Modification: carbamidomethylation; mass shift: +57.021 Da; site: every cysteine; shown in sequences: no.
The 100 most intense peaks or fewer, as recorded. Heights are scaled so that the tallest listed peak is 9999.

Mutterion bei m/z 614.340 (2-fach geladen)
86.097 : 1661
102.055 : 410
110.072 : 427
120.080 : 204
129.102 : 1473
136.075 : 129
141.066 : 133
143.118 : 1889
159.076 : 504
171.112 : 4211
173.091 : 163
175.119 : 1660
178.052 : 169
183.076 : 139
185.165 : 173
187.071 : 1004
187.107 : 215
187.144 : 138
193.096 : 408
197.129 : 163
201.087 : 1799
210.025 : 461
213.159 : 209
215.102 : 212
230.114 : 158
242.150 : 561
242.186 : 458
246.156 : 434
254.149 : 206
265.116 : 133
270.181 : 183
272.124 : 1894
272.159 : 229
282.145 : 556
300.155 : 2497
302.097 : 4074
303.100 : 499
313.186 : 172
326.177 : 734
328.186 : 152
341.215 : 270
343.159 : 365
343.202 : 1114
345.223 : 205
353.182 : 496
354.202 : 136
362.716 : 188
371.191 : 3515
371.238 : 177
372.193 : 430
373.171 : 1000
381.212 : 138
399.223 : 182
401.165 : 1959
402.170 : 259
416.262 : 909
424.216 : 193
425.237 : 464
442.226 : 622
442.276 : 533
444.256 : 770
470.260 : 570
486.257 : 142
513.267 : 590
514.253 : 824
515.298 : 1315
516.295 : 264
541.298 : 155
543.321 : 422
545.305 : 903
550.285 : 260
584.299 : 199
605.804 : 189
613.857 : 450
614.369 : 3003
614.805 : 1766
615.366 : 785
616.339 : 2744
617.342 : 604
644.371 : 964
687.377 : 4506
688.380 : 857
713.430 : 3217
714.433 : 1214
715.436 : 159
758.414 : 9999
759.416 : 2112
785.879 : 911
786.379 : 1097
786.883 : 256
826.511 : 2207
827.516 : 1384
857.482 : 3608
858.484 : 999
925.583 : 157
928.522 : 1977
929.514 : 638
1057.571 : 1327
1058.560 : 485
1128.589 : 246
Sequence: VAEAVAAAEAVAR
Probability: 99%
PTMs: none
Chemical formula: C52H90N16O18
Backbone bonds with an ion: 12 of 12
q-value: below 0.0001
Source protein: Band 7 domain-containing protein (RAM_23770, A0A9R0NZ31)
Position in protein: 351-363
Species: Amycolatopsis mediterranei
Measured neutral mass: 1226.665 Da
Order not fixed by the main ion series: none
Fragment assignments: imm(E) = 102.055 | a2 = 143.118 | b2 = 171.112 | internal-AE-CO = 173.091 | y1 = 175.119 | internal-AE-H2O = 183.076 | internal-AE = 201.087 | internal-AVA = 242.150 | y2 = 246.156 | internal-AEA = 272.124 | a3 = 272.159 | b3-H2O = 282.145 | b3 = 300.155 | internal-AVAA = 313.186 | internal-AAAE = 343.159 | y3 = 345.223 | b4-H2O = 353.182 | b4 = 371.191 | b4 isotope = 372.193 | y4 = 416.262 | b5 = 470.260 | b6 = 541.298 | y5 = 545.305 | y6 = 616.339 | y6 isotope = 617.342 | y7 = 687.377 | y7 isotope = 688.380 | y8 = 758.414 | y8 isotope = 759.416 | y9 = 857.482 | y9 isotope = 858.484 | y10 = 928.522 | y11 = 1057.571 | y12 = 1128.589
Apparently also in the isolation window: DADVIVVATPAR [z=2] - b2 = 187.071 | b3 = 302.097 | b4 = 401.165 | y4 = 444.256 | b5 = 514.253 | y7 = 713.430 | y8 = 826.511 | y9 = 925.583

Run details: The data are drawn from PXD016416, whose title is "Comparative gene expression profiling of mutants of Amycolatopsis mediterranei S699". Taxonomy: Amycolatopsis mediterranei S699. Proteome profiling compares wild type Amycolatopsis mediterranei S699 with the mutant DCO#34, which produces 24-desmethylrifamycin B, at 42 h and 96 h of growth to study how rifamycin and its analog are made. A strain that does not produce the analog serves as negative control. Experimental condition: material: cells. Cleaved with trypsin. Measurements were performed with Q Exactive as the instrument.